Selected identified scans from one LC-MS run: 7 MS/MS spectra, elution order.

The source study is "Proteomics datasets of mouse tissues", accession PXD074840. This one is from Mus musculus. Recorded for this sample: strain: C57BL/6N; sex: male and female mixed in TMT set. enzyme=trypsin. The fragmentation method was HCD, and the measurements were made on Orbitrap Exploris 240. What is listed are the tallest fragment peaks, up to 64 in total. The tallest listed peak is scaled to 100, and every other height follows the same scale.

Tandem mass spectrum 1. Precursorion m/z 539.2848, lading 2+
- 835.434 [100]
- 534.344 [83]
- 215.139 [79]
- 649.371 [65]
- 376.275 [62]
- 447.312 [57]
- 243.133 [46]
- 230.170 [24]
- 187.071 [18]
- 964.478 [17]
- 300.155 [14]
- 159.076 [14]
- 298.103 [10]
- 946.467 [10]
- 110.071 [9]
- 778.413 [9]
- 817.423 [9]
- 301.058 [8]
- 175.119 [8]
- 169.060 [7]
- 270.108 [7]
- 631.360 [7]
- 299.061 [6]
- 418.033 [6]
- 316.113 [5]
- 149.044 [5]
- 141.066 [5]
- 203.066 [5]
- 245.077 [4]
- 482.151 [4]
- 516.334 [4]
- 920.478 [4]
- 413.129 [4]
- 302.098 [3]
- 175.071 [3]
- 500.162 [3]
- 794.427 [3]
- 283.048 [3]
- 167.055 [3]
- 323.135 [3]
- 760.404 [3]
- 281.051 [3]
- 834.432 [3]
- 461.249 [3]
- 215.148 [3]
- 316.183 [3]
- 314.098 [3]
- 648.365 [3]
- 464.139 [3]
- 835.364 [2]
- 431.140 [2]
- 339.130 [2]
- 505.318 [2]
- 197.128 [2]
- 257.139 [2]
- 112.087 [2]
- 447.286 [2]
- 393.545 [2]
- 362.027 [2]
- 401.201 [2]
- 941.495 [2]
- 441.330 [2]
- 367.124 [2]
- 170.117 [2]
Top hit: IEGEDSAK(+229.16) (confidence 99%)
Fragment annotation: 141.066 is SA-H2O internal | 159.076 is SA internal | 169.060 is EG-H2O internal | 175.071 is DS-CO internal | 187.071 is EG internal | 203.066 is DS internal | 215.139 is a2 | 230.170 is tag ion | 243.133 is b2 | 245.077 is ED internal | 298.103 is EGE-H2O internal | 300.155 is b3 | 302.098 is GED internal | 316.113 is EGE internal | 316.183 is y4-H2O++ | 376.275 is y1 | 431.140 is EGED internal | 447.312 is y2 | 516.334 is y3-H2O | 534.344 is y3 | 631.360 is y4-H2O | 649.371 is y4 | 760.404 is y5-H2O | 778.413 is y5 | 817.423 is y6-H2O | 835.434 is y6 | 946.467 is y7-H2O | 964.478 is y7

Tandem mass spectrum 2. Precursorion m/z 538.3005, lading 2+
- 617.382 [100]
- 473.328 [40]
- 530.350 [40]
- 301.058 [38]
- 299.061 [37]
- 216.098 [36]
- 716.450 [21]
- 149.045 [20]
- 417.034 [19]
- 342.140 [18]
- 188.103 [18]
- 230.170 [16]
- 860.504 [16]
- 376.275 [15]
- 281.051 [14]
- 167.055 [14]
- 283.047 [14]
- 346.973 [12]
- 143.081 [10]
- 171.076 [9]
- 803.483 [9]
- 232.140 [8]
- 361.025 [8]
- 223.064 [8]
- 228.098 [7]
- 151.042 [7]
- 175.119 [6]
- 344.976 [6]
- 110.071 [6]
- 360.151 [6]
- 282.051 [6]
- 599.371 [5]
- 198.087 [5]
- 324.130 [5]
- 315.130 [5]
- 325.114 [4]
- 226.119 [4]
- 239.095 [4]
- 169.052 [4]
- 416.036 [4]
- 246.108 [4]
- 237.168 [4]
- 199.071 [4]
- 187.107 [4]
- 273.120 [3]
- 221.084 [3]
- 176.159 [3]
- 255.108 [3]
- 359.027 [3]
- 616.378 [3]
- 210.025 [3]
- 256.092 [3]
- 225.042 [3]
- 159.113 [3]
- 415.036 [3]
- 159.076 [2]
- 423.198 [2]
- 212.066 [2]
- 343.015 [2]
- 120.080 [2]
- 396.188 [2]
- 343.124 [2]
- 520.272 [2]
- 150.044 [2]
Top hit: NTGSVSGPK(+229.16) (confidence 99%)
Fragment annotation: 159.076 is TG internal | 159.113 is SV-CO internal | 187.107 is SV internal | 188.103 is a2 | 198.087 is b2-H2O | 199.071 is b2-NH3 | 216.098 is b2 | 228.098 is TGS-H2O internal | 230.170 is tag ion | 246.108 is TGS internal | 255.108 is b3-H2O | 256.092 is b3-NH3 | 273.120 is b3 | 342.140 is b4-H2O | 343.124 is b4-NH3 | 360.151 is b4 | 376.275 is y1 | 473.328 is y2 | 530.350 is y3 | 599.371 is y4-H2O | 617.382 is y4 | 716.450 is y5 | 803.483 is y6 | 860.504 is y7

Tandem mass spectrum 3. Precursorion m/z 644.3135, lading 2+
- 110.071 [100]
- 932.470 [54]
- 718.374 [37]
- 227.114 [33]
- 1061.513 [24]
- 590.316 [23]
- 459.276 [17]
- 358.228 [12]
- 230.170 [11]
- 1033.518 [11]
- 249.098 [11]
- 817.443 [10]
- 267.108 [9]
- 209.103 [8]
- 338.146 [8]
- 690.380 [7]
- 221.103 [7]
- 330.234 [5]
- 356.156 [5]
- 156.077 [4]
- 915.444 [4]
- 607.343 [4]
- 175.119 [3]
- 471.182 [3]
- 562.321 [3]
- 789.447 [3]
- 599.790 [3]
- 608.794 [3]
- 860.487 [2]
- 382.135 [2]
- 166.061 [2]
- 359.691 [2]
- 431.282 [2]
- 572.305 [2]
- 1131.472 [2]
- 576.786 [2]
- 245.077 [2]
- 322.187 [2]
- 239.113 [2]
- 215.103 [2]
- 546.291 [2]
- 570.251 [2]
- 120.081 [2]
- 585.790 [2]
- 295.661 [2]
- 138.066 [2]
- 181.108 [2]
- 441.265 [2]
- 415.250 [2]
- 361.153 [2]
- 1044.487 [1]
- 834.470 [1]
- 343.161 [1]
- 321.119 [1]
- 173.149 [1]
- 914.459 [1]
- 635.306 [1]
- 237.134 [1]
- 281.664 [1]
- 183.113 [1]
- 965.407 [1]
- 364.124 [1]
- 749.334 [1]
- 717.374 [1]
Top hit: (+229.16)-QTMQVDEHA (confidence 99%)
Fragment annotation: 110.071 is imm. H | 209.103 is y2-H2O | 215.103 is VD internal | 227.114 is y2 | 230.170 is tag ion | 239.113 is EH-CO internal | 245.077 is DE internal | 249.098 is EH-H2O internal | 267.108 is EH internal | 330.234 is a1 | 338.146 is y3-H2O | 343.161 is QVD internal | 356.156 is y3 | 358.228 is b1 | 361.153 is TMQ internal | 364.124 is DEH-H2O internal | 382.135 is DEH internal | 431.282 is a2 | 441.265 is b2-H2O | 459.276 is b2 | 471.182 is y4 | 562.321 is a3 | 570.251 is y5 | 572.305 is b3-H2O | 590.316 is b3 | 599.790 is b8++ | 635.306 is parent-H2O++ | 690.380 is a4 | 718.374 is b4 | 789.447 is a5 | 817.443 is b5 | 914.459 is b6-H2O | 915.444 is b6-NH3 | 932.470 is b6 | 1033.518 is a7 | 1044.487 is b7-NH3 | 1061.513 is b7

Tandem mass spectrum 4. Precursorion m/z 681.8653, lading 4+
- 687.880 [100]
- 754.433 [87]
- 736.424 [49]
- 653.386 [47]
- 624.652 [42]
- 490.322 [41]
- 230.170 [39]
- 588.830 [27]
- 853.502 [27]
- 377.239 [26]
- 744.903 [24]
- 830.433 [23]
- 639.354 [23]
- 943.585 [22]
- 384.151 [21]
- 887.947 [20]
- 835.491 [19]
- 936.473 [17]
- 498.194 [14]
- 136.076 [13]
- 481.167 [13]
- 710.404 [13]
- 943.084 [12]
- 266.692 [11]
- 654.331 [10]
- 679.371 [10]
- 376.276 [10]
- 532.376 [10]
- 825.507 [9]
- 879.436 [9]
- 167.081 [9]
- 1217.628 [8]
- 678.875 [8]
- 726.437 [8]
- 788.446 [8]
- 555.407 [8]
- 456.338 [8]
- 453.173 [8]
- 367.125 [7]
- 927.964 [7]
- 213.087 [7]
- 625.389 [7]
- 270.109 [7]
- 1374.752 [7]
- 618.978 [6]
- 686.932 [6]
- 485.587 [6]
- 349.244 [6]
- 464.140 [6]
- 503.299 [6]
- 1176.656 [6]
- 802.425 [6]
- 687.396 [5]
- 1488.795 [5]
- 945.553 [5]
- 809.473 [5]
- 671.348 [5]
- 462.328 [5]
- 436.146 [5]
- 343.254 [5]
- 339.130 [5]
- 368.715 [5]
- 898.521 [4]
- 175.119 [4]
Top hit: (+229.16)-FLYTVPN(+0.98)GNNPTGNSLTGDRK(+229.16) (confidence 90%)
Fragment annotation: 136.076 is imm. Y | 213.087 is PN(+0.98) internal | 230.170 is tag ion | 266.692 is y2++ | 270.109 is PN(+0.98)G internal | 349.244 is a1 | 376.276 is y1 | 377.239 is b1 | 384.151 is PN(+0.98)GN internal | 462.328 is a2 | 490.322 is b2 | 498.194 is PN(+0.98)GNN internal | 503.299 is y7++ | 532.376 is y2 | 588.830 is y9++ | 624.652 is y16+++ | 625.389 is a3 | 639.354 is y10++ | 653.386 is b3 | 678.875 is y11-H2O++ | 679.371 is y11-NH3++ | 687.396 is y4-NH3 | 687.880 is y11++ | 726.437 is a4 | 736.424 is b4-H2O | 744.903 is y12++ | 754.433 is b4 | 788.446 is y5-NH3 | 825.507 is a5 | 830.433 is y14++ | 835.491 is b5-H2O | 853.502 is b5 | 879.436 is y15-NH3++ | 887.947 is y15++ | 927.964 is y16-NH3++ | 936.473 is y16++ | 1176.656 is y9 | 1374.752 is y11 | 1488.795 is y12

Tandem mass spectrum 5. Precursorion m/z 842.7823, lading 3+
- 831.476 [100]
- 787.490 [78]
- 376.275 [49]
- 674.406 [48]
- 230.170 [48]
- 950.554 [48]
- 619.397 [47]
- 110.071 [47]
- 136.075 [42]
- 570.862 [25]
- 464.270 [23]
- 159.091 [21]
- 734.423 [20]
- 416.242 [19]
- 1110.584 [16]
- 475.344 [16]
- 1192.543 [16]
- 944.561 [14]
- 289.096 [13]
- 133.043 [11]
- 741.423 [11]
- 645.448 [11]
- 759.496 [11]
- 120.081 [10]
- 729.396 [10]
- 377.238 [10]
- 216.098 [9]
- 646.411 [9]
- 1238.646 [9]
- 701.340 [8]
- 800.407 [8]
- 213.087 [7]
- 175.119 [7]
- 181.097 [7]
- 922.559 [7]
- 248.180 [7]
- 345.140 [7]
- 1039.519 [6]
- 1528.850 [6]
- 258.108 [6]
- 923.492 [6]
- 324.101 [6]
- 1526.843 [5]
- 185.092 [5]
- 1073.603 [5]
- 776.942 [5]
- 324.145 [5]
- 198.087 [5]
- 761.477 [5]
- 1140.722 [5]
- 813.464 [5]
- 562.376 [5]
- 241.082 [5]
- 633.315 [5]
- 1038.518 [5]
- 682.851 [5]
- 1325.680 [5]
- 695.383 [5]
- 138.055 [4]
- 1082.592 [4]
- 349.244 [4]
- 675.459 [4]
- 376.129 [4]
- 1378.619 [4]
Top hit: (+229.16)-FSPLLYC(+57.02)QSQELPN(+0.98)GSVK(+229.16) (confidence 99%)
Fragment annotation: 120.081 is imm. F | 133.043 is imm. C(cam) | 136.075 is imm. Y | 185.092 is SP internal | 198.087 is QS-H2O internal | 213.087 is PN(+0.98) internal | 216.098 is QS internal | 230.170 is tag ion | 258.108 is QE internal | 289.096 is C(+57.02)Q internal | 324.101 is YC(+57.02) internal | 345.140 is SQE internal | 349.244 is a1 | 376.129 is C(+57.02)QS internal | 376.275 is y1 | 377.238 is b1 | 416.242 is y6++ | 464.270 is b2 | 475.344 is y2 | 562.376 is y3 | 619.397 is y4 | 646.411 is a4 | 674.406 is b4 | 734.423 is y5 | 759.496 is a5 | 787.490 is b5 | 813.464 is y6-H2O | 831.476 is y6 | 922.559 is a6 | 944.561 is y7 | 950.554 is b6 | 1073.603 is y8 | 1082.592 is a7 | 1110.584 is b7 | 1238.646 is b8 | 1325.680 is b9

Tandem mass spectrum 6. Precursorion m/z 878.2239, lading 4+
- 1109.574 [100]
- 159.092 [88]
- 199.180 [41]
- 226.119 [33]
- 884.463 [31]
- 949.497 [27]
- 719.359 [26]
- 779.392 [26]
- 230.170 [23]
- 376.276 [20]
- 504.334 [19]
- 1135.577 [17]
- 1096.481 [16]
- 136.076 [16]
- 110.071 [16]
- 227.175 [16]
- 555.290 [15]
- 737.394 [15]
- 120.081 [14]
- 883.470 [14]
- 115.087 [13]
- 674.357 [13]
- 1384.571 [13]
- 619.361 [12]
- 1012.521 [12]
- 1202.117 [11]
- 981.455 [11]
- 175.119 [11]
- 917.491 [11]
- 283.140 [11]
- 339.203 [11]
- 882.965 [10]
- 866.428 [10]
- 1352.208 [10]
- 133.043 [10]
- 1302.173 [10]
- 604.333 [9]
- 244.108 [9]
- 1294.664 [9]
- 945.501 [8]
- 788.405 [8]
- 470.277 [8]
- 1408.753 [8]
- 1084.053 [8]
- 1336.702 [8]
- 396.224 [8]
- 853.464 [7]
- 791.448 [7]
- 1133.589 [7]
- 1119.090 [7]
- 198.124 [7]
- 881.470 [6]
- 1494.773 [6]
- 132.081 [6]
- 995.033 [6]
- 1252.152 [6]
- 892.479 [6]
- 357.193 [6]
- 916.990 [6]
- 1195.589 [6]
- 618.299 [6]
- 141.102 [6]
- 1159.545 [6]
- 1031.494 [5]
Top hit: ILWGPQLVTVHVK(+229.16)DENDQVPQFSQAIYR (confidence 90%)
Fragment annotation: 110.071 is imm. H | 120.081 is imm. F | 136.076 is imm. Y | 159.092 is imm. W | 175.119 is y1 | 198.124 is PQ-CO internal | 199.180 is a2 | 226.119 is PQ internal | 227.175 is b2 | 230.170 is tag ion | 244.108 is WG internal | 283.140 is GPQ internal | 339.203 is PQL internal | 357.193 is LWG internal | 396.224 is GPQL internal | 470.277 is b4 | 555.290 is y9++ | 737.394 is y6 | 791.448 is b7-NH3 | 884.463 is y7 | 1012.521 is y8 | 1084.053 is y16++ | 1109.574 is y9 | 1133.589 is y17++ | 1202.117 is y18++ | 1302.173 is y20++ | 1336.702 is y11

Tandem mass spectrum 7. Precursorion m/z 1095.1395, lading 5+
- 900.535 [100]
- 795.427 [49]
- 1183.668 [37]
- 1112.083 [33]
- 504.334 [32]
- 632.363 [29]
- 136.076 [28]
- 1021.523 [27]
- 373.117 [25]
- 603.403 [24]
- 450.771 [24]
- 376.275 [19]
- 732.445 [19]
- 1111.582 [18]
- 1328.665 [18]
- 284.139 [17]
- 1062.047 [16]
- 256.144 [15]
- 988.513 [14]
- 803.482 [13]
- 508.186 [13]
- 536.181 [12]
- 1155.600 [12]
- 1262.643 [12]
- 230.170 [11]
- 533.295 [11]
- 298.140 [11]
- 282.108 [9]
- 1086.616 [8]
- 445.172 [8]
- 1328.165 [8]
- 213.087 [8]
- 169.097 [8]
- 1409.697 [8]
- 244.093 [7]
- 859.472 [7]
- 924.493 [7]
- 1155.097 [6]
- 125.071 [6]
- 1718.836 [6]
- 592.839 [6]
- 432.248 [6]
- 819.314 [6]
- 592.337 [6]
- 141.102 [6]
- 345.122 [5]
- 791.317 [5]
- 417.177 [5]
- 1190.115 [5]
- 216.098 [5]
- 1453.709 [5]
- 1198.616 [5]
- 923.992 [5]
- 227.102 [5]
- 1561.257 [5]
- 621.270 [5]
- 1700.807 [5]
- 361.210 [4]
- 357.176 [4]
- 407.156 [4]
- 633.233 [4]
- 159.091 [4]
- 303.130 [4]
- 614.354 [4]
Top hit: (+229.16)-MATVYPEPQNK(+229.16)EEFVSSQMYSTNYDQILPDC(+57.02)YPWPAEVQK(+229.16) via the M+1 peak (confidence 95%)
Fragment annotation: 136.076 is imm. Y | 141.102 is PA-CO internal | 159.091 is imm. W | 169.097 is PA internal | 213.087 is PD internal | 216.098 is SQ internal | 227.102 is PE internal | 230.170 is tag ion | 244.093 is DQ internal | 256.144 is PW-CO internal | 284.139 is PW internal | 298.140 is PAE internal | 303.130 is SSQ internal | 357.176 is DQI internal | 361.210 is b1 | 373.117 is PDC(+57.02) internal | 376.275 is y1 | 407.156 is YDQ internal | 432.248 is b2 | 450.771 is y6++ | 504.334 is y2 | 533.295 is b3 | 536.181 is PDC(+57.02)Y internal | 592.337 is y8++ | 592.839 is y8++ 13C | 603.403 is y3 | 614.354 is b4-H2O | 632.363 is b4 | 633.233 is PDC(+57.02)YP internal | 732.445 is y4 | 795.427 is b5 | 803.482 is y5 | 819.314 is PDC(+57.02)YPW internal | 859.472 is b11++ | 900.535 is y6 | 923.992 is b12++ | 924.493 is b12++ 13C | 988.513 is b13++ | 1021.523 is b7 | 1062.047 is b14++ | 1086.616 is y7 | 1111.582 is b15++ | 1112.083 is b15++ 13C | 1155.097 is b16++ | 1155.600 is b16++ 13C | 1183.668 is y8 | 1198.616 is b17++ | 1262.643 is b18++ | 1328.165 is b19++ | 1328.665 is b19++ 13C | 1409.697 is b20++ | 1718.836 is y12